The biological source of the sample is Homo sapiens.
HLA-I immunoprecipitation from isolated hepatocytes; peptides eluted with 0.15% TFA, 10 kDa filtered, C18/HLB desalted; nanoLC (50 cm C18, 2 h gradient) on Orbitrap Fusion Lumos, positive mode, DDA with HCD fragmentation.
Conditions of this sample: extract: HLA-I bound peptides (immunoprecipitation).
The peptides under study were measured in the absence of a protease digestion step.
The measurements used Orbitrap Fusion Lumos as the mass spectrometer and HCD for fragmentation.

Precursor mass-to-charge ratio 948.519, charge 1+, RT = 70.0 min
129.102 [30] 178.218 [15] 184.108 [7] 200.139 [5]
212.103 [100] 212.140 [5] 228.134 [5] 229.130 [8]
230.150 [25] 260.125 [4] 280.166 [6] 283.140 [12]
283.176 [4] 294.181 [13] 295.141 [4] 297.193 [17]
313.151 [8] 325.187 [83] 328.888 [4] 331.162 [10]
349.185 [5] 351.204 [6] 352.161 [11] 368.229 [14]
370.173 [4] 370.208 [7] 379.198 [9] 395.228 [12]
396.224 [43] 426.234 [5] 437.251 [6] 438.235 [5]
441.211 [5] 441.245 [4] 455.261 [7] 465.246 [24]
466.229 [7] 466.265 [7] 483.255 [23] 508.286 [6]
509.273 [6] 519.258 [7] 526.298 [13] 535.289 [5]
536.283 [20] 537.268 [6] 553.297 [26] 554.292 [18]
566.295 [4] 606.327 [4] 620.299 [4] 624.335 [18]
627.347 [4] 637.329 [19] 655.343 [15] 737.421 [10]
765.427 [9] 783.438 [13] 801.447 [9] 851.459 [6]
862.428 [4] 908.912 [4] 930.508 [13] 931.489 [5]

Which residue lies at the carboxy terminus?
Residue: phenylalanine (F).

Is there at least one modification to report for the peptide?
The answer is no.

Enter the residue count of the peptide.
Residues: 9.

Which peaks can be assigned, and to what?
y2 at 294.181, y3 at 395.228, y4 at 466.265, y5 at 553.297, y6 at 624.335, y7 at 737.421, y8 at 851.459, b2 at 212.103, b3 at 325.187, b4 at 396.224, b5 at 483.255, b6 at 554.292, b7 at 655.343, b8 at 783.438, y5-H2O at 535.289, y6-H2O at 606.327, b4-NH3 at 379.198, b5-H2O at 465.246, b5-NH3 at 466.229, b6-H2O at 536.283, b6-NH3 at 537.268, b7-H2O at 637.329, b8-H2O at 765.427, a2 at 184.108, a3 at 297.193, a4 at 368.229, a5 at 455.261, a6 at 526.298, a7 at 627.347, parent-H2O at 930.508, parent-NH3 at 931.489, int(NI-CO) at 200.139, int(TK-H2O) at 212.140, int(NI) at 228.134, int(TK) at 230.150, int(SAT) at 260.125, int(ASAT) at 331.162

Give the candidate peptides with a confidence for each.
#1 PNIASATKF | 0.99

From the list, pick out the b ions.
b2, b3, b4, b5, b6, b7 and b8.

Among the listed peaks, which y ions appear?
y2, y3, y4, y5, y6, y7 and y8.

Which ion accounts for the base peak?
Identity of m/z 212.103: b2 - the first 2 residues (PN), charge 1+.